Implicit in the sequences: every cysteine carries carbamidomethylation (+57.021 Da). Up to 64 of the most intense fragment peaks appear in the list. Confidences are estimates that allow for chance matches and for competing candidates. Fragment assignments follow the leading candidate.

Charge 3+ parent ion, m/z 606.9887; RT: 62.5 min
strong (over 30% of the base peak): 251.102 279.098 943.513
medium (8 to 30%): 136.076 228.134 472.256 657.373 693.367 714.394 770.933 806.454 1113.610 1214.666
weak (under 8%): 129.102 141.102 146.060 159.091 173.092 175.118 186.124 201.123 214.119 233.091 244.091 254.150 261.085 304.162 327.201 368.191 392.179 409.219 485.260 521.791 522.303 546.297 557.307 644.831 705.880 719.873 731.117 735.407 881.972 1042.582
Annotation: y1 = 175.12 | y2 = 304.16 | y3 = 546.30 | y4 = 693.37 | y5 = 806.45 | y6 = 943.51 | y6^2+ = 472.26 | y7 = 1042.58 | y7^2+ = 521.79 | y8 = 1113.61 | y8^2+ = 557.31 | y9 = 1214.67 | y10^2+ = 657.37 | y11^2+ = 714.39 | y12^2+ = 770.93 | b2 = 279.10 | b3 = 392.18 | y11-NH3^2+ = 705.88 | b2-H2O = 261.09 | a2 = 251.10 | internal-TA = 173.09 | internal-NV-CO = 186.12 | internal-VT = 201.12 | internal-NV = 214.12 | internal-LN = 228.13 | internal-LNV = 327.20 | internal-TAVH = 409.22 | imm Y = 136.08
Likeliest peptide: DYLNVTAVHLFK(+114.04)ER (99%)
Modifications: a diglycine remnant of ubiquitin on K12 | Theoretical neutral mass: 1817.9424 Da | Mass error: +1.0 ppm | Cleavages seen: 12 of 13 | Protein match: Coagulation factor XIII A chain (F13a1, Q8BH61) | Protein positions: 44-57 | Organism: Mus musculus | Measured neutral mass: 1817.944 Da | Order not shown by the fragments: D1-Y2

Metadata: The analysed material came from Mus musculus. Sample details: material: macrophages; treatment: vehicle (PBS); extract: K-ε-GG ubiquitin remnant peptide enrichment. Digested with trypsin. Run on Q Exactive, fragmented with HCD.